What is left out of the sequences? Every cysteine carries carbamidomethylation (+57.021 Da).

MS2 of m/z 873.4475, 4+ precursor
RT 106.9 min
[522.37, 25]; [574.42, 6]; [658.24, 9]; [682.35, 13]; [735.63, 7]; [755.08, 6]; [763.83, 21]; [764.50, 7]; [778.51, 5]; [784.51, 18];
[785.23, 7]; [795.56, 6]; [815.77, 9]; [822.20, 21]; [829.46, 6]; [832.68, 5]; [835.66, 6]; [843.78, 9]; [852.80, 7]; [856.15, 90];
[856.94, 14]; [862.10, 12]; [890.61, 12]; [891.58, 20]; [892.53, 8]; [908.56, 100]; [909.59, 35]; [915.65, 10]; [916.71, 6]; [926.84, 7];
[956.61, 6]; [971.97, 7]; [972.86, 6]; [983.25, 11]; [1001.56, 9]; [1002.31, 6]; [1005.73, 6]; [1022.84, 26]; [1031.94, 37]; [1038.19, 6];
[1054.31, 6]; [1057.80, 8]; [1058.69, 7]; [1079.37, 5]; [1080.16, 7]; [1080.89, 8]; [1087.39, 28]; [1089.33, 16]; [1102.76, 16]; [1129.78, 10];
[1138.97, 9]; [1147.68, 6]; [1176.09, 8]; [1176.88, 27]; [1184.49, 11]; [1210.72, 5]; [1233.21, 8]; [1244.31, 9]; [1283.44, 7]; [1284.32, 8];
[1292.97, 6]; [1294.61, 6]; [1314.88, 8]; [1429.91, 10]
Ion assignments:
658.24  b14++
763.83  y13++ or b16++
778.51  b9-NH3
795.56  b9
890.61  b10-H2O
891.58  b10-NH3
892.53  b10-NH3 isotope
908.56  b10
909.59  b10 isotope
926.84  b19++
983.25  y17++ or b20++
1005.73  b11
1022.84  b21-H2O++ or y18-H2O++
1031.94  b21++ or y18++
1089.33  y19++
1102.76  b12
1129.78  y20-H2O++
1138.97  y20++
1314.88  b14
1429.91  b15
Rank 1: LIAGPAANSLPPIVDPDPLIPCDLM(ox)DGRDAFLT
Confidence in the match: fairly high
Mods: oxidation on M25
Molecular formula: C155H248N38O49S2
Precursor mass error: +2.4 ppm
Explained intensity: 43%
Protein's organism: Homo sapiens

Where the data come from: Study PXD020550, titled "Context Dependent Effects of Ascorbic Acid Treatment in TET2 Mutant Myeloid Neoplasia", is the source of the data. This sample is of Homo sapiens origin. Digestion enzyme: trypsin. Spectra from LTQ Orbitrap Elite, fragmentation method CID. Fragment tolerance: 0.5 m/z.